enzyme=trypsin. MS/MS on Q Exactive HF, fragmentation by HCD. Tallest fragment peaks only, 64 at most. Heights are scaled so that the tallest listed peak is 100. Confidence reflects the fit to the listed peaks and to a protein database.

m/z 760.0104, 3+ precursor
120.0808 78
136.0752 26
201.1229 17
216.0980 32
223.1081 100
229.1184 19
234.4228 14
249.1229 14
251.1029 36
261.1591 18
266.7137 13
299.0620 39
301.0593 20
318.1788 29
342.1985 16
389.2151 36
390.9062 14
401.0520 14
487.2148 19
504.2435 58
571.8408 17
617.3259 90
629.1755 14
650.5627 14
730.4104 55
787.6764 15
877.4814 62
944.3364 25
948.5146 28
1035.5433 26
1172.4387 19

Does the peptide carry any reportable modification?
No, none to report.

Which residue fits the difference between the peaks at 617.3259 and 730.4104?
That is a gap of 113.0845, so it matches leucine or isoleucine (L/I) (residue mass 113.0841).

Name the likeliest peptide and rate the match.
SYDGGSDFDLDASAFLLDANGK, very strong

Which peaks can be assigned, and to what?
318.1788 y3 +NGK, 389.2151 y4 +A, 504.2435 y5 +D, 617.3259 y6 +L, 730.4104 y7 +L, 877.4814 y8 +F, 948.5146 y9 +A, 1035.5433 y10 +S, 251.1029 b2 +SY, 944.3364 b9, 1172.4387 b11 +LD, 487.2148 y5-NH3, 223.1081 a2, 201.1229 internal DL-CO, 229.1184 internal DL, 261.1591 internal FL, 120.0808 immonium F, 136.0752 immonium Y

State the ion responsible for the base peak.
The signal at m/z 223.1081 is annotated a2: the first 2 residues (SY), charge 1+, minus CO.

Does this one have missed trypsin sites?
None were missed.

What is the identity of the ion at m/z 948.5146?
Peak at m/z 948.5146, assigned y9: the last 9 residues (AFLLDANGK), charge 1+.